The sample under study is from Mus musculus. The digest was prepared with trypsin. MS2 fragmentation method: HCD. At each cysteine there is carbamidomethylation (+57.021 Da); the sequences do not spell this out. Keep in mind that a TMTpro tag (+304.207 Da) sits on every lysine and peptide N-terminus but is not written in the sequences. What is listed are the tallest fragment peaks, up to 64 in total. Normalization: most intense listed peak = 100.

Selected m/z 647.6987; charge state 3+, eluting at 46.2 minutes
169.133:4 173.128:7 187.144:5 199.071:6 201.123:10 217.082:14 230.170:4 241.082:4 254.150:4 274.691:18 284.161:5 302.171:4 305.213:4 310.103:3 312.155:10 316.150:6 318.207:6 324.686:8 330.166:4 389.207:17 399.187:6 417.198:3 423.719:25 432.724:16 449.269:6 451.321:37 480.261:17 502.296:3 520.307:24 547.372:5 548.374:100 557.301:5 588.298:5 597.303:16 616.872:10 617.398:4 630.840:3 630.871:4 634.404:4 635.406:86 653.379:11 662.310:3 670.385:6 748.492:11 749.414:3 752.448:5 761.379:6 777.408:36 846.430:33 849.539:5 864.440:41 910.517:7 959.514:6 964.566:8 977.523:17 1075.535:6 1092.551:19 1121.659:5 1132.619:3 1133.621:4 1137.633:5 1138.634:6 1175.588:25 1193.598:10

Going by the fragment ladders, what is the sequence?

Precursor neutral mass is 1940.074 Da (m/z 647.6987, charge state 3+).

y ions, from the C-terminus, starting at water plus a proton (19.018):
y1 451.321: +432.303 = K(+304.21)
y2 548.374: +97.053 = P
y3 635.406: +87.032 = S
y4 748.492: +113.086 = L/I
y5 849.539: +101.047 = T
y6 964.566: +115.027 = D
Last y ion to whole peptide (MH+): 976.52 = a stretch of undetermined residues

b series | from N-terminus | start H+ (1.007):
b2 449.269: +448.262 = possibly G + S, after taking off the terminal +304.21 (order not shown)
b3 520.307: +71.038 = A
b5 777.408: +257.101 = possibly A + W, or C(+57.02) + P, or E + Q (order not shown)
b6 864.440: +87.032 = S
b7 977.523: +113.083 = L/I
b8 1092.551: +115.028 = D
b9 1193.598: +101.047 = T

These singly charged ions give only part of the sequence: (448.262 Da)A(257.101 Da)SLDTLSPK. L = Leu or Ile.

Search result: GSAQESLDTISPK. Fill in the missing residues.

Gap 448.262 -> (tmtpro)-GS (448.261)
Gap 257.101 -> QE (257.101)
Its calculated mass is 1940.071 Da, and the precursor gives 1940.074.

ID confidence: high, 99%
Peak assignments: 451.321 = y1, 548.374 = y2, 274.691 = y2++, 635.406 = y3, 318.207 = y3++, 748.492 = y4, 849.539 = y5, 964.566 = y6, 449.269 = b2, 520.307 = b3, 777.408 = b5, 864.440 = b6, 977.523 = b7, 1092.551 = b8, 1193.598 = b9, 617.398 = y3-H2O, 502.296 = b3-H2O, 846.430 = b6-H2O, 959.514 = b7-H2O, 1075.535 = b8-NH3, 1175.588 = b9-H2O, 749.414 = a5, 173.128 = internal SL-CO, 199.071 = internal ES-H2O, 201.123 = internal SL, 217.082 = internal ES, 284.161 = internal TIS-H2O, 302.171 = internal TIS, 312.155 = internal ESL-H2O, 316.150 = internal SLD, 330.166 = internal ESL, 417.198 = internal SLDT, 305.213 = tag ion